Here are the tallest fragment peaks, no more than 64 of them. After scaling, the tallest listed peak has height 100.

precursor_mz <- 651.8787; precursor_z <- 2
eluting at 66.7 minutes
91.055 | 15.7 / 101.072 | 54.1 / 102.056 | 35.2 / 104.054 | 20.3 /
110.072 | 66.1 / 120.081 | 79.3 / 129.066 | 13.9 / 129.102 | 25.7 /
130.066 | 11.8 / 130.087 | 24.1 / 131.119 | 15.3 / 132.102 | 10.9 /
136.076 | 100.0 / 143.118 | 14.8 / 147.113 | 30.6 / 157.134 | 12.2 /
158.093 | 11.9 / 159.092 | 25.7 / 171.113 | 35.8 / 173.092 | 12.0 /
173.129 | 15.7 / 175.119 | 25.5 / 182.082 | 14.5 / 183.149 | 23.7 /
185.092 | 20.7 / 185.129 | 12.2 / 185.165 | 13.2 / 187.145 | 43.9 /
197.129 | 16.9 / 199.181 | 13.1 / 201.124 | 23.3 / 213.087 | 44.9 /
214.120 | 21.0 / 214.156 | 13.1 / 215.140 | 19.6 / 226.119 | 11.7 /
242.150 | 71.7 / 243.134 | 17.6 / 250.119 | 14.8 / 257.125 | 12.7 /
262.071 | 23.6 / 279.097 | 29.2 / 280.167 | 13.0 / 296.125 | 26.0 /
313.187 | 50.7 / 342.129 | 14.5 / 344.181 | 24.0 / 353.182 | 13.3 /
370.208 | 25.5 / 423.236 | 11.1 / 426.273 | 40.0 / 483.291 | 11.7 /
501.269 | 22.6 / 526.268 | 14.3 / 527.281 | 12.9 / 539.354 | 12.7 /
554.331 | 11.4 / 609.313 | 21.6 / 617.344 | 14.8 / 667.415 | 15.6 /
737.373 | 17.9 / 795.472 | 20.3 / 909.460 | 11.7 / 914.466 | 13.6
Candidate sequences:
1) IQAIIQQIVNY [99%]
PTMs: none; Chemical formula: C60H99N15O17; Monoisotopic mass: 1301.7343 Da; Precursor error: +6.5 ppm; Share of listed intensity explained: 32%; Cleavages seen: 8 of 10; Stretches of unproven order: I1-Q2, I8-V9
Peak assignments:
101.072 immonium Q
136.076 immonium Y
182.082 y1
214.156 a2
242.150 b2
279.097 y2-NH3
296.125 y2
313.187 b3
370.208 internal-IQQ
426.273 b4
483.291 internal-IIQQ
539.354 b5
667.415 b6
795.472 b7

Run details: Proteolytic enzyme: trypsin. MS/MS fragmentation: HCD.